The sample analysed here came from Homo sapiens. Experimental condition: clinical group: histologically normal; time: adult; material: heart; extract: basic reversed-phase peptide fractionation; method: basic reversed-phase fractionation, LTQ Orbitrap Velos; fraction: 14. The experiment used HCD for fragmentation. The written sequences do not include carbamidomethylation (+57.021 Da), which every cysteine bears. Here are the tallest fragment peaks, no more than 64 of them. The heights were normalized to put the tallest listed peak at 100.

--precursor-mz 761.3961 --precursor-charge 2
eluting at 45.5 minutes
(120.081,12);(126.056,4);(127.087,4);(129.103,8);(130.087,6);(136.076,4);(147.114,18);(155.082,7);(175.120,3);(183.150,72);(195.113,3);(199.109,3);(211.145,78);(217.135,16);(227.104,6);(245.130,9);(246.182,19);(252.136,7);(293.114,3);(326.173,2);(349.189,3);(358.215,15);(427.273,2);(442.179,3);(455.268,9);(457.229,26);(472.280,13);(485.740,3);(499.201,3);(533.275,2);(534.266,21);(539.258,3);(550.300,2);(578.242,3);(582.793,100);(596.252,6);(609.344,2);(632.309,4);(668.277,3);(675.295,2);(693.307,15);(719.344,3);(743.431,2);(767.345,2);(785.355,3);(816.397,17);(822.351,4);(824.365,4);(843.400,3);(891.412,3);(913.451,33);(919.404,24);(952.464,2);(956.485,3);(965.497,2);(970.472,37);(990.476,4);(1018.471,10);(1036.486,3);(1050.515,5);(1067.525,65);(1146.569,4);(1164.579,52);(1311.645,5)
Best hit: PIFPPGPPSCPEVK, secure, 99%
Formula: C71H108N16O19S
Share of listed intensity explained: 87%
Cleavages seen: 11 of 13
Source protein: Titin (TTN, Q8WZ42)
Location: 16628-16641
Protein's organism: Homo sapiens
Precursor neutral mass: 1520.778 Da
Order not shown by the fragments: P1-I2, P11-E12
Fragment matches: 147.11 y1 | 246.18 y2 | 472.28 y4 | 632.31 y5 | 719.34 y6 | 816.40 y7 | 913.45 y8 | 457.23 y8++ | 970.47 y9 | 485.74 y9++ | 1067.53 y10 | 534.27 y10++ | 1164.58 y11 | 582.79 y11++ | 1311.65 y12 | 211.15 b2 | 358.22 b3 | 455.27 b4 | 609.34 b6 | 1050.52 b10 | 129.10 y1-H2O | 130.09 y1-NH3 | 952.46 y9-H2O | 1146.57 y11-H2O | 183.15 a2 | 427.27 a4 | 127.09 PG-CO internal | 155.08 PG internal | 195.11 PP internal | 199.11 PE-CO internal | 217.14 FP-CO internal | 227.10 PE internal | 245.13 FP internal | 252.14 PPG internal | 326.17 PEV internal | 349.19 PPGP internal | 442.18 PPSC internal | 533.28 PPGPPS internal | 596.25 PGPPSC internal | 668.28 PPSCPE internal | 120.08 imm F